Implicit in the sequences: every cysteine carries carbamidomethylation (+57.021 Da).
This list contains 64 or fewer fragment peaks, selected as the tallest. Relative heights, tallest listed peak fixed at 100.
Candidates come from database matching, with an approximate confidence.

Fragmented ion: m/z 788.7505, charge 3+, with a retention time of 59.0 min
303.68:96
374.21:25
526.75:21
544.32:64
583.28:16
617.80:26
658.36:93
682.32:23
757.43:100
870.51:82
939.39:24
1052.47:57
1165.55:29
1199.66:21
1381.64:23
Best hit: AATHPDGMTGLLSELLVNGLAQR
Estimated confidence: probable
Mods: none; Elemental formula: C101H170N30O33S; Mass error: +1.2 ppm; Intensity explained: 86%; Protein match: Uncharacterized protein (VL15_04870, A0A0J5XGE7); Position in protein: 71-93
Fragment annotation: 374.21 -> y3 | 526.75 -> b11++ | 544.32 -> y5 | 583.28 -> b12++ | 617.80 -> b13-H2O++ | 658.36 -> y6 | 682.32 -> b14-H2O++ | 757.43 -> y7 | 870.51 -> y8 | 939.39 -> b10 | 1052.47 -> b11 | 1165.55 -> b12 | 1199.66 -> y11 | 1381.64 -> b14

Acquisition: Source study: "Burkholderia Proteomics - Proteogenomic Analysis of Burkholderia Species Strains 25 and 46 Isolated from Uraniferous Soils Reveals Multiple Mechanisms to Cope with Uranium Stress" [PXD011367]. The sample comes from Burkholderia sp. H5.7(2011). The sample: strain: SRS-46; genome: SAMN08567954; material: cells; treatment: untreated (no uranium); dose: 0 µM uranium; time: 1 day; medium: 4 M medium with 0.04% yeast extract. The proteins underwent trypsin digestion. The spectra were recorded on Q Exactive.